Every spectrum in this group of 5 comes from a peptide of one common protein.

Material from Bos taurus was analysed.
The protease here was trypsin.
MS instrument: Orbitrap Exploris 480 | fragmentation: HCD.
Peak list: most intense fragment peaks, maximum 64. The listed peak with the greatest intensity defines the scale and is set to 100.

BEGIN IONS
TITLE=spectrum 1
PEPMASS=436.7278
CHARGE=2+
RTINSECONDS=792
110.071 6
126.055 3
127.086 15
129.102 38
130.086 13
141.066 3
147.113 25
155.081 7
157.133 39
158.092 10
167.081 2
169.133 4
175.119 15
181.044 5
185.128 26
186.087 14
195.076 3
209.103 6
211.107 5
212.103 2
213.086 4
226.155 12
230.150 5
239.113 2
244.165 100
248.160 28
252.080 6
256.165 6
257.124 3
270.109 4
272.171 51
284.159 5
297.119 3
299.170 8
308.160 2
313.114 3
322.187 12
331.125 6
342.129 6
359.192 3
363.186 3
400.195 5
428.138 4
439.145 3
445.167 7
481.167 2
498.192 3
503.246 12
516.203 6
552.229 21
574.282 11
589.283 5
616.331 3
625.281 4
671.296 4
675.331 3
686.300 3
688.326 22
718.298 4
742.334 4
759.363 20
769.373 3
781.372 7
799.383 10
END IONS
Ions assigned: y1 +K = 147.113, y2 +P = 244.165, y3 +D = 359.192, y5 +GS = 503.246, y6 +A = 574.282, y7 +N = 688.326, y8 +A = 759.363, b2 +IA = 185.128, b3 +N = 299.170, y1-H2O = 129.102, y1-NH3 = 130.086, y2-H2O = 226.155, y7-NH3 = 671.296, y8-NH3 = 742.334, a2 = 157.133, int. AN-CO = 158.092, int. AN = 186.087, int. DP = 213.086, int. ANA = 257.124, int. AGSD = 331.125
Ranking:
  IANAGSDPK (very high)

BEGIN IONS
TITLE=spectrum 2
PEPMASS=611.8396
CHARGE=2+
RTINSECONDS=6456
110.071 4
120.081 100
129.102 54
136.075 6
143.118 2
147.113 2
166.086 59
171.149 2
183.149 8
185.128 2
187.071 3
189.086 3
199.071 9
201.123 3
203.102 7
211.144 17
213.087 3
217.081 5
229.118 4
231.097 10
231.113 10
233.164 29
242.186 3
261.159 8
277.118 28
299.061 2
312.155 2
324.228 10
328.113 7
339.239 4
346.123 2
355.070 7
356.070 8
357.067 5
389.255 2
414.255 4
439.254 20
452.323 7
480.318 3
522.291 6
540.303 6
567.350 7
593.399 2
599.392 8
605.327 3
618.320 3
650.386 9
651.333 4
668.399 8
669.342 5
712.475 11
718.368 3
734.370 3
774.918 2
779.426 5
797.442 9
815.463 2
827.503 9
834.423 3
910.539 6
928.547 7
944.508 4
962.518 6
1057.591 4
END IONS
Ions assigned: y1 +F = 166.086, y7 = 834.423, y8 +K = 962.518, b2 +FL = 261.159, b3 +K = 389.255, b5 +PL = 599.392, b6 +I = 712.475, b7 +D = 827.503, b7(2+) = 414.255, b8 +T = 928.547, b9 +E = 1057.591, y2-H2O = 277.118, y8-H2O = 944.508, b8-H2O = 910.539, a2 = 233.164, int. PL-CO = 183.149, int. DT-CO = 189.086, int. DT-H2O = 199.071, int. ID-CO = 201.123, int. TE-CO = 203.102, int. PL = 211.144, int. TE-H2O = 213.087, int. DT = 217.081, int. ID = 229.118, int. TE = 231.097, int. LK = 242.186, int. PLI = 324.228, int. DTE-H2O = 328.113, int. LKP = 339.239, int. DTE = 346.123, int. PLID = 439.254, int. LKPL = 452.323, int. PLIDT = 540.303, int. PLIDTE = 669.342, immonium F = 120.081
Ranking:
  FLKPLIDTEF (very high)

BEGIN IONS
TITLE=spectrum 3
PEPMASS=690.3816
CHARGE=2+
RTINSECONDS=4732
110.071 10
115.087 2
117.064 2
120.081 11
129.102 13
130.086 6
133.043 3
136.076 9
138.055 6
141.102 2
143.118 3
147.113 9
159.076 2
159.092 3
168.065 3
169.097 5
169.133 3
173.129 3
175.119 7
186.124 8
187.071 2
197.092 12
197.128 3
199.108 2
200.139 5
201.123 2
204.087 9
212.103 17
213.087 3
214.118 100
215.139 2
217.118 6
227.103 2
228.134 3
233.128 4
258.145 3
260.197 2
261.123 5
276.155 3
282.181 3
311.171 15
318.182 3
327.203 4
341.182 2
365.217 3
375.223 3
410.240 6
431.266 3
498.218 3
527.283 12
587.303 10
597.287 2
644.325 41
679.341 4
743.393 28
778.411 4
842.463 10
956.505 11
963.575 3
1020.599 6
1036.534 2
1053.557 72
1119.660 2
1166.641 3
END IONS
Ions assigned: y1 +K = 147.113, y2 +E = 276.155, y3 +V = 375.223, y5 +PD = 587.303, y6 +G = 644.325, y7 +V = 743.393, y8 +V = 842.463, y9 +N = 956.505, y10 +P = 1053.557, y10(2+) = 527.283, y11 +I = 1166.641, b2 +VN = 214.118, b3 +I = 327.203, y1-H2O = 129.102, y1-NH3 = 130.086, y2-H2O = 258.145, y10-NH3 = 1036.534, b2-NH3 = 197.092, a2 = 186.124, int. NI-CO = 200.139, int. PN = 212.103, int. PD = 213.087, int. NI = 228.134, int. PNV = 311.171, int. PNVV = 410.240
Ranking:
  VNIPNVVGPDVEK (very high)

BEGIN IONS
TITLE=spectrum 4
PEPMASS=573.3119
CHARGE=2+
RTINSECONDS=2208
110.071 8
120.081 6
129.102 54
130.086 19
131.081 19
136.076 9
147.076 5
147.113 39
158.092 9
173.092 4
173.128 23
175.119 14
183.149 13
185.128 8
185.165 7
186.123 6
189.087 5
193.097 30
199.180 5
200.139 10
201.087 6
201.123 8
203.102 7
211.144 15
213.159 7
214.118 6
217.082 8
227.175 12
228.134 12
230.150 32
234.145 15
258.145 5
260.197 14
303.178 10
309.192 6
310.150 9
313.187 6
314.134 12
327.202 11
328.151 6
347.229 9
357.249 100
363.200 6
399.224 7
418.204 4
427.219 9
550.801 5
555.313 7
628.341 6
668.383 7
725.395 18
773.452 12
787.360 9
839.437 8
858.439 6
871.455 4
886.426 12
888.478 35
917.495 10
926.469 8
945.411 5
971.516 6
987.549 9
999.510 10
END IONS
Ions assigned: y1 +K = 147.113, y2 +L = 260.197, y6 = 773.452, y7 +D = 888.478, y8 +V = 987.549, b2 +(cam)-TV = 258.145, b6 = 787.360, b7 +V = 886.426, b8 +L = 999.510, y1-H2O = 129.102, y1-NH3 = 130.086, y7-NH3 = 871.455, a1 = 131.081, a2 = 230.150, a8 = 971.516
Ranking:
  (cam)-TVDEREVLK (high)

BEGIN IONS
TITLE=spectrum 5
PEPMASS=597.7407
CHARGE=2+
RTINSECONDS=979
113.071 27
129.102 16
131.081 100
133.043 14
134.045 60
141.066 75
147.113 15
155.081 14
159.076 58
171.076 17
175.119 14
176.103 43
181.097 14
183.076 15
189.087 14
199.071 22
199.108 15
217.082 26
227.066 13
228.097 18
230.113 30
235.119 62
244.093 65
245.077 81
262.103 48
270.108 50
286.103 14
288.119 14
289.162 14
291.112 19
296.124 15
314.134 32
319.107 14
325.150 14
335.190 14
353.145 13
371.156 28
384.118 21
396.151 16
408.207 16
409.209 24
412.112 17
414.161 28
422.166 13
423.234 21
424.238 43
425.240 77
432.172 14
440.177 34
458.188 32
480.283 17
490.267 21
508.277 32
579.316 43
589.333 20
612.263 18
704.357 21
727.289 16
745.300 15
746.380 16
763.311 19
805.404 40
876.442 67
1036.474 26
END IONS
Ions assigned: y1 +D = 134.045, y2 +Q = 262.103, y7 = 763.311, b2 +GT = 159.076, b3 +E = 288.119, b5 +SG = 432.172, b8 +PTD = 745.300, y2-H2O = 244.093, y2-NH3 = 245.077, b2-H2O = 141.066, b3-H2O = 270.108, b5-H2O = 414.161, b7-H2O = 612.263, b8-H2O = 727.289, a2 = 131.081, int. PTD-H2O = 296.124, int. PTD = 314.134, int. ESGP = 371.156
Ranking:
  GTESGPTDSTQD (very high)

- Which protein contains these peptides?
  Cyclic nucleotide-gated channel alpha-1 (CNGA1, Q00194).

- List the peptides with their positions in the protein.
  VNIPNVVGPDVEK (13-25), TVDEREVLK (445-453), IANAGSDPK (611-619), FLKPLIDTEF (663-672), GTESGPTDSTQD (679-690).

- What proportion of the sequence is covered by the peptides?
  Of 690 residues, they cover 53 (8%).